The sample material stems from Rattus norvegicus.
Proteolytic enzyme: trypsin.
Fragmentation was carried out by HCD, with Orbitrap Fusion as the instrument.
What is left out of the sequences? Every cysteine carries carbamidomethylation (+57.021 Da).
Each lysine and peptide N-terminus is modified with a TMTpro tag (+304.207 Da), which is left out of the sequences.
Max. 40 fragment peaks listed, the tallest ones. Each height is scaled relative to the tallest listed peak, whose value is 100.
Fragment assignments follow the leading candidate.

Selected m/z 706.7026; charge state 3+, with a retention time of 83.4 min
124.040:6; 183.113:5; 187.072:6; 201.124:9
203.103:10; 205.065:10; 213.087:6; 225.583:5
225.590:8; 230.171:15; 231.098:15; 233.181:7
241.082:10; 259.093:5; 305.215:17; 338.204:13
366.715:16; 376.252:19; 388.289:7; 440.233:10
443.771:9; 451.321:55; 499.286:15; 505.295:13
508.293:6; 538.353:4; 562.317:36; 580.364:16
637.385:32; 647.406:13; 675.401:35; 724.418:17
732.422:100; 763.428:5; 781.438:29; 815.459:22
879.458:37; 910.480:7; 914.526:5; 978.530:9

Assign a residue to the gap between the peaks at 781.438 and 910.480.
The spacing comes out at 129.042. That corresponds to glutamate (E), residue mass 129.043.

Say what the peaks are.
y1 451.321; y2 580.364; y3 637.385; y4 724.418; y5 781.438; y6 910.480; b1 376.252; b2 505.295; b3 562.317; b4 675.401; b5 732.422; b6 879.458; b7 978.530; y5-H2O 763.428; b6-CH4SO 815.459; b7-CH4SO 914.526; a4 647.406; int(VT-H2O) 183.113; int(EG) 187.072; int(VT) 201.124; int(TE-CO) 203.103; int(GM[Oxidation]) 205.065; int(TE-H2O) 213.087; int(TE) 231.098; int(EE-H2O) 241.082; int(EE) 259.093; whole tag 305.215

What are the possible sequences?
AEGLGM[Oxidation]VTEEGSGEK
Est. probability: 0.99
Other contenders: none close

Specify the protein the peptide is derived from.
Ryanodine receptor 2 (Ryr2, B0LPN4), residues 3802 to 3816.

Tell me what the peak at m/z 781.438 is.
m/z: 781.438 | Ion: y5 | Description: the last 5 residues (GSGEK), charge 1+